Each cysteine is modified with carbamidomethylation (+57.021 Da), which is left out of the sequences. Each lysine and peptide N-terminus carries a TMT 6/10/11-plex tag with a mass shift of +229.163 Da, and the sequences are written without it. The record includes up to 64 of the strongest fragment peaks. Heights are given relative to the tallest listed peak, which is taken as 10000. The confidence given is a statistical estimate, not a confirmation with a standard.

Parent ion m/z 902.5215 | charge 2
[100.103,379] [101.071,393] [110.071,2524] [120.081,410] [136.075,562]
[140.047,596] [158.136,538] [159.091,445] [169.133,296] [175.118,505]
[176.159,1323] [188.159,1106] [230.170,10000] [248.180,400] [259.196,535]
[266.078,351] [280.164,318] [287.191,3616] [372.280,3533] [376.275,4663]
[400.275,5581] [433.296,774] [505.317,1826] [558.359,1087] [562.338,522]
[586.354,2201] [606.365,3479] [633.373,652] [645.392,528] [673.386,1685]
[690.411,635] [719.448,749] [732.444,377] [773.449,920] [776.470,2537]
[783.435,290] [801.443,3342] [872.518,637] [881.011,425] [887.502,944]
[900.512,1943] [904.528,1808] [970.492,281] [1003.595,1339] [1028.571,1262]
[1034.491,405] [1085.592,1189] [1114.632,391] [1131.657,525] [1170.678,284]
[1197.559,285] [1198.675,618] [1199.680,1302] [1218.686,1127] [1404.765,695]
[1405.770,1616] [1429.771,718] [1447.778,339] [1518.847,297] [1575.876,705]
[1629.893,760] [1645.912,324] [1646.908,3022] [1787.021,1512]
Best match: GIWSQVQGITEK - 99%
Monoisotopic mass: 1803.0296 Da | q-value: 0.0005 | Organism: Nematostella vectensis | Residues the ladder does not order: none
Annotated peaks: 376.275 (y1) | 505.317 (y2) | 606.365 (y3) | 719.448 (y4) | 776.470 (y5) | 904.528 (y6) | 1003.595 (y7) | 1131.657 (y8) | 1218.686 (y9) | 1404.765 (y10) | 287.191 (b1) | 400.275 (b2) | 586.354 (b3) | 673.386 (b4) | 801.443 (b5) | 900.512 (b6) | 1028.571 (b7) | 1085.592 (b8) | 1198.675 (b9) | 887.502 (y6-NH3) | 1114.632 (y8-NH3) | 783.435 (b5-H2O) | 259.196 (a1) | 372.280 (a2) | 558.359 (a3) | 645.392 (a4) | 773.449 (a5) | 872.518 (a6) | 1170.678 (a9) | 101.071 (imm Q) | 159.091 (imm W) | 230.170 (whole tag)

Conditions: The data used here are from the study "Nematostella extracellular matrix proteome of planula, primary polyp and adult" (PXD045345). organism=Nematostella vectensis. The sample: material: decellularized mesoglea (extracellular matrix). The sample was digested using trypsin. Which instrument? Q Exactive.